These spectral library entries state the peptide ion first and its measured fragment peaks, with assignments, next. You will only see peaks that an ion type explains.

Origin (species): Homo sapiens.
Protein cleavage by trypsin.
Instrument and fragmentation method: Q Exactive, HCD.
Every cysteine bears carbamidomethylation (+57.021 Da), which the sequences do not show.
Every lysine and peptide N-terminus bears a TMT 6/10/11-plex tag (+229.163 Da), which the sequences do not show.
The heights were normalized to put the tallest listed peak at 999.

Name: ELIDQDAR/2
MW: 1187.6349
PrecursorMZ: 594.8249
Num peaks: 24
158.092 86 y1-NH3
175.119 200 y1
229.130 89 y2-NH3
230.170 332 whole tag
244.093 23 internal-DQ
246.156 999 y2
331.218 86 a1
344.157 13 y3-NH3
359.119 15 internal-DQD
359.212 266 b1
444.301 45 a2
471.232 19 y4-H2O
472.213 11 y4-NH3
472.297 275 b2
489.241 189 y4
557.391 12 a3
585.381 156 b3
604.269 19 y5
700.408 245 b4
717.349 15 y6
800.466 16 a5
828.465 57 b5
830.434 74 y7
943.493 229 b6
Confidence: 99%

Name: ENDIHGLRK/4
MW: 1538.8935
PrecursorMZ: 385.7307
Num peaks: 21
195.088 64 internal-HG
230.170 744 whole tag
251.149 32 internal-IH
280.518 234 y5^3
308.172 46 internal-IHG
323.235 17 y3^2
331.219 91 a1
343.232 21 y4-NH3^2
351.744 443 y4^2
359.212 241 b1
376.275 198 y1
411.761 106 y5-NH3^2
420.274 639 y5^2
445.260 50 a2
473.256 335 b2
476.817 43 y6^2
515.351 50 y2-NH3
570.274 18 b3-H2O
571.256 47 b3-NH3
588.283 999 b3
685.455 70 y4-NH3
Confidence: 99%

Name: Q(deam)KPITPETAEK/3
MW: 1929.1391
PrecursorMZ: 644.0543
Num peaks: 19
230.170 999 whole tag
331.218 99 a1
358.739 135 b2^2
359.213 167 b1
376.275 415 y1
407.265 98 b3^2
463.807 300 b4^2
505.320 226 y2
514.331 322 b5^2
576.356 174 y3
627.375 124 b7^2
638.049 77 precursor-H2O^3
677.403 250 y4
716.468 108 b2
806.446 117 y5
903.499 414 y6
926.611 77 b4
1027.658 126 b5
1214.682 90 y9
Confidence: 99%

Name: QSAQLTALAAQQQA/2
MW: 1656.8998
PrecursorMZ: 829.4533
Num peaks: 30
143.081 44 internal-AA
185.128 79 internal-AL
200.103 352 y2-H2O
201.087 220 y2-NH3
218.114 88 y2
230.170 322 whole tag
257.124 290 internal-QQ
271.140 96 internal-AAQ
328.161 433 y3-H2O
329.145 113 y3-NH3
330.234 86 a1
346.171 46 y3
358.228 203 b1
445.261 203 b2
456.221 82 y4-H2O
488.303 83 a3
516.297 353 b3
616.363 94 a4
644.356 823 b4
729.445 97 a5
757.441 546 b5
840.477 226 b6-H2O
858.488 561 b6
901.527 95 a7
911.515 329 b7-H2O
929.525 999 b7
1014.609 91 a8
1042.610 634 b8
1113.644 324 b9
1184.679 137 b10
Confidence: 99%